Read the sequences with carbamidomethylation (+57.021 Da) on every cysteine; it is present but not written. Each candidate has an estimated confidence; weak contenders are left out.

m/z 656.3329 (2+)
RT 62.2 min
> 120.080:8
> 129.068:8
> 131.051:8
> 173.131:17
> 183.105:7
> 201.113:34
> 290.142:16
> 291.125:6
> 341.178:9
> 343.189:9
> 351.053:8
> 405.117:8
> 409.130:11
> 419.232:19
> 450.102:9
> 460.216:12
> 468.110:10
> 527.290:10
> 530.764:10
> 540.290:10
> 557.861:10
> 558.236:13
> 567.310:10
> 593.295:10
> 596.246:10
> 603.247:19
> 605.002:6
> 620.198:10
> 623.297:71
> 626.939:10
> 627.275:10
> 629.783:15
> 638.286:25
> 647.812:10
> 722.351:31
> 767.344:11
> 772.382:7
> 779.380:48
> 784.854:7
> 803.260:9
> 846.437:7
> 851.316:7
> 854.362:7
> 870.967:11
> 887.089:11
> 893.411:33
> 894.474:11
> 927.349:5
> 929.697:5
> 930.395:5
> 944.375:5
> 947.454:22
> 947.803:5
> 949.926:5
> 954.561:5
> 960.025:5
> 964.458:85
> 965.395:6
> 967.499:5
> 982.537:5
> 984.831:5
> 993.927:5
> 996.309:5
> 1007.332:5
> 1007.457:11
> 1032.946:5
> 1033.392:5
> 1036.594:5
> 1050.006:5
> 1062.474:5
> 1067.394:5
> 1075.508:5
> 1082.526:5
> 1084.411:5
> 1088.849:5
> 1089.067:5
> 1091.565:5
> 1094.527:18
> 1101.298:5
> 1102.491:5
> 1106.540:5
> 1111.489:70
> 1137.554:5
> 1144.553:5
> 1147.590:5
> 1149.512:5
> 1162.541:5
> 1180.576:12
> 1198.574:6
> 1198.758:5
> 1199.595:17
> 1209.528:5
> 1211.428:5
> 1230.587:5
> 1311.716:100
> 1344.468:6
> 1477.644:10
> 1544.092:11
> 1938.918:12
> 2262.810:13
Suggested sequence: LSFANGVWFDR
Chance of being right: 90%
Elemental formula: C62H86N16O16
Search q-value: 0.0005
From protein: Serpin-ZX (LOC107887018, A0A1U8HKR0)
Observed mass: 1310.651 Da
Explained peaks: 120.080 imm F; 173.131 a2+; 290.142 y2+; 419.232 b4+; 623.297 y4+; 647.812 prec-NH3++; 722.351 y5+; 779.380 y6+; 893.411 y7+; 947.454 y8-NH3+; 964.458 y8+; 1094.527 y9-NH3+; 1137.554 b10+; 1180.576 y10-H2O+; 1198.574 y10+

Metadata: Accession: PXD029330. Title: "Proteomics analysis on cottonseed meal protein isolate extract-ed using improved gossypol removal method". Sampled organism(s): Gossypium hirsutum. Protease used: trypsin. MS/MS acquired on TripleTOF 6600.